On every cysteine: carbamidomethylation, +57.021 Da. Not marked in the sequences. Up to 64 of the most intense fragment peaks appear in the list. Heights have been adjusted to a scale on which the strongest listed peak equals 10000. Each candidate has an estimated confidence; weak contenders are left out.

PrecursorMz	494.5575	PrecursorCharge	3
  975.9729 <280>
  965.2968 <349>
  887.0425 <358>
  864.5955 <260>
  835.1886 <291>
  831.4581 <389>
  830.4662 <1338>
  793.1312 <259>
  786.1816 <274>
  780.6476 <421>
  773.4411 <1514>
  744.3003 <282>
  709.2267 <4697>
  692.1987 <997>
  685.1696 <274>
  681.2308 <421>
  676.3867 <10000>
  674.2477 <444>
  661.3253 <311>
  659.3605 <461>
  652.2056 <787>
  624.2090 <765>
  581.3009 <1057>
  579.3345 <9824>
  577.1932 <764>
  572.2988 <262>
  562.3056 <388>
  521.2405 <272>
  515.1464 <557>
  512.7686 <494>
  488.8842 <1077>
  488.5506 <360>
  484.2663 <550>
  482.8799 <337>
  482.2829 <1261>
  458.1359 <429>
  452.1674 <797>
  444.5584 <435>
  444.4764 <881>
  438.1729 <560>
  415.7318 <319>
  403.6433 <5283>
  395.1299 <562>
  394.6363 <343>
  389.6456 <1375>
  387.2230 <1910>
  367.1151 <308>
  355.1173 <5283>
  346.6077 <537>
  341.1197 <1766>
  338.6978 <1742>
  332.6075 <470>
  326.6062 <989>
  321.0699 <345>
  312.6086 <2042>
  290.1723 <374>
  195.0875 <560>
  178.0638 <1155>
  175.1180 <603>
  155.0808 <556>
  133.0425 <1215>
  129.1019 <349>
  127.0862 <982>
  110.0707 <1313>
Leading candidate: CCHGHGPPPGHLR (confidence 99%)
Formula: C61H92N24O16S2
Error: -3.9 ppm
Intensity explained: 77%
Cleavages seen: 10 of 12
Species: Homo sapiens
Neutral mass: 1480.651 Da
Order not shown by the fragments: G10-L12
Annotation: y1 175.1180, y4 482.2829, y5 579.3345, y5²⁺ 290.1723, y6 676.3867, y6²⁺ 338.6978, y7 773.4411, y7²⁺ 387.2230, y8 830.4662, y8²⁺ 415.7318, y9²⁺ 484.2663, y10²⁺ 512.7686, y11²⁺ 581.3009, y12²⁺ 661.3253, b2 321.0699, b4 515.1464, b5 652.2056, b5²⁺ 326.6062, b6 709.2267, b6²⁺ 355.1173, b7²⁺ 403.6433, b8²⁺ 452.1674, y5-NH3 562.3056, y6-NH3 659.3605, b7-H2O²⁺ 394.6363, a1 133.0425, a5 624.2090, a6 681.2308, precursor-H2O³⁺ 488.5506, precursor-NH3³⁺ 488.8842, internal GP-CO 127.0862, internal GP 155.0808, internal HG 195.0875, immonium H 110.0707

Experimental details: The sample originates from Homo sapiens. Fragmentation | HCD.